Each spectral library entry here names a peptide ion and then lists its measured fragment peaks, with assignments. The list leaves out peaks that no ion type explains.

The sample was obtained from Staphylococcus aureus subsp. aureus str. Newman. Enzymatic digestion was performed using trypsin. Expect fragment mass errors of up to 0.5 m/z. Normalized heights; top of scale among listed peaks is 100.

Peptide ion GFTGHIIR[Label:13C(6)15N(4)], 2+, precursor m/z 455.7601
177.08|12 <a2>
185.10|5 <y1>
205.09|5 <b2>
274.65|12 <y4++>
298.22|8 <y2>
303.15|9 <y5++>
306.14|5 <b3>
344.82|18 <y6-H2O++>
353.71|52 <y6++>
411.35|15 <y3>
427.28|8 <y7++>
446.77|100 <precursor-H2O++>
500.28|6 <b5>
548.43|16 <y4>
605.46|33 <y5>
613.38|7 <b6>
706.51|33 <y6>
707.54|2 <y6 M+1>
726.40|9 <b7>
Est. probability: 99%

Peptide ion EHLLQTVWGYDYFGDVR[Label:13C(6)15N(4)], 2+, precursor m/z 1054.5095
362.21|8 <b3-H2O>
380.25|7 <b3>
603.31|22 <y5 or b5-H2O>
621.46|10 <b5>
704.53|13 <b6-H2O>
722.52|7 <b6>
766.59|35 <y6>
767.51|5 <y6 M+1>
793.63|5 <a7>
803.62|29 <b7-H2O>
821.59|19 <b7>
822.63|6 <b7 M+1>
881.50|19 <y7>
882.57|6 <y7 M+1>
990.68|14 <b8-NH3>
1007.77|27 <b8>
1008.73|18 <b8 M+1>
1044.69|10 <y8>
1101.65|72 <y9>
1102.62|35 <y9 M+1>
1227.64|9 <b10>
1287.68|100 <y10>
1288.76|47 <y10 M+1>
1324.79|6 <b11-H2O>
1342.84|10 <b11>
1386.74|28 <y11>
1387.81|17 <y11 M+1>
1487.95|36 <y12>
1597.99|5 <y13-H2O>
1598.98|5 <y13-H2O M+1>
1615.93|20 <y13>
1617.03|11 <y13 M+1>
1729.02|10 <y14>
1730.09|11 <y14 M+1>
1807.04|9 <b15-H2O>
1825.10|10 <b15 or y15-NH3>
1842.07|9 <y15>
1842.99|5 <y15 M+1>
Est. probability: 99%

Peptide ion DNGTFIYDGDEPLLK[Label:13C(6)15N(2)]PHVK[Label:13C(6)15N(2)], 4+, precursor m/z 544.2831
213.10|2 <b2-NH3>
388.03|4 <b4>
455.26|23 <y12+++>
474.49|6 <y8++>
509.62|68 <y13+++>
517.30|9 <b5-H2O>
535.14|29 <b5>
596.67|18 <y10++ or y15+++>
624.95|59 <y11++>
630.37|9 <b6-H2O or y16+++>
631.32|16 <b6-NH3>
648.40|25 <b6>
649.28|14 <b6 M+1>
682.52|100 <y12++>
710.41|41 <b13-H2O++>
755.00|19 <y13-H2O++>
764.03|62 <y13++>
767.05|6 <b14-H2O++>
811.23|2 <b7>
Est. probability: 99%

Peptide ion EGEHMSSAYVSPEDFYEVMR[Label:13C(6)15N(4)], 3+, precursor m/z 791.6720
496.71|9 <b9++>
544.42|11 <y4>
546.33|9 <b10++>
598.48|100 <y9++>
641.75|41 <y10++>
691.58|11 <y11++>
707.48|15 <y5>
773.16|16 <y12++>
829.55|10 <b8>
833.94|7 <b15++>
854.49|7 <y6>
915.64|10 <b16++>
969.64|10 <y7>
980.35|21 <b17++>
992.42|35 <b9>
1029.77|15 <y17++ or b18++>
1073.58|9 <b10-H2O>
1091.49|28 <b10>
1092.48|11 <b10 M+1>
1177.51|4 <y9-H2O>
1178.65|27 <b11 or y9-NH3>
1195.65|39 <y9>
1196.69|16 <y9 M+1>
1282.75|17 <y10>
1283.70|6 <y10 M+1>
Est. probability: 99%